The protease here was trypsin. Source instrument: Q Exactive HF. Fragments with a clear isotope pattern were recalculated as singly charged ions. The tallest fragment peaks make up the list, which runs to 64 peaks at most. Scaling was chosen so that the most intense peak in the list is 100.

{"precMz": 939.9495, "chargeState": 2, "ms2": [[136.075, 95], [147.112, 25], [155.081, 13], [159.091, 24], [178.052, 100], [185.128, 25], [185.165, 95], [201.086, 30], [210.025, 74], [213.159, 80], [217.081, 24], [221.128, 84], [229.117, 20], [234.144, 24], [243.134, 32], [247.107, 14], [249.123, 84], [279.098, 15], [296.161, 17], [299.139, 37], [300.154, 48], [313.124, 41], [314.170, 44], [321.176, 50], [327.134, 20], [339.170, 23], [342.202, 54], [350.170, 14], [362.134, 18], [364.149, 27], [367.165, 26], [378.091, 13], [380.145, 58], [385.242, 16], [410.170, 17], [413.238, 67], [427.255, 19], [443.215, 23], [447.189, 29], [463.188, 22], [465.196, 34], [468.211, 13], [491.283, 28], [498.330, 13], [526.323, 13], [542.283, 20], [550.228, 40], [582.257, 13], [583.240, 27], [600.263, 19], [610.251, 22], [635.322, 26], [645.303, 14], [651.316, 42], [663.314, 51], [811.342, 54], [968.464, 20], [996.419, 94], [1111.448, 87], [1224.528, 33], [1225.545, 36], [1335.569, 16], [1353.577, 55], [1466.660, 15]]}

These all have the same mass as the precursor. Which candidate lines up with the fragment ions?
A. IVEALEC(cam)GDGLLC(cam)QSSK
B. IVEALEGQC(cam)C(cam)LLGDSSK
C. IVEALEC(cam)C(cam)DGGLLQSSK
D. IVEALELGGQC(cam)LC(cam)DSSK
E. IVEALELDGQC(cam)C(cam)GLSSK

The answer is IVEALELDGQC(cam)C(cam)GLSSK, option E. The matched b and y ions number 10 for A, 10 for B, 10 for C, 11 for D and 15 for E.

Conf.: 0.99
Marked peaks:
185.165,a2
996.419,y9
1111.448,y10
213.159,b2
413.238,b4
1353.577,y12
811.342,y7
342.202,b3
321.176,y3
300.154,int VEA
314.170,int EAL
651.316,y6
1224.528,y11
491.283,y5
147.112,y1
234.144,y2
443.215,int EALE
427.255,int ALEL
296.161,int EAL-18
385.242,a4
1335.569,y12-18
1466.660,y13
378.091,int C(cam)C(cam)G
498.330,a5
526.323,b5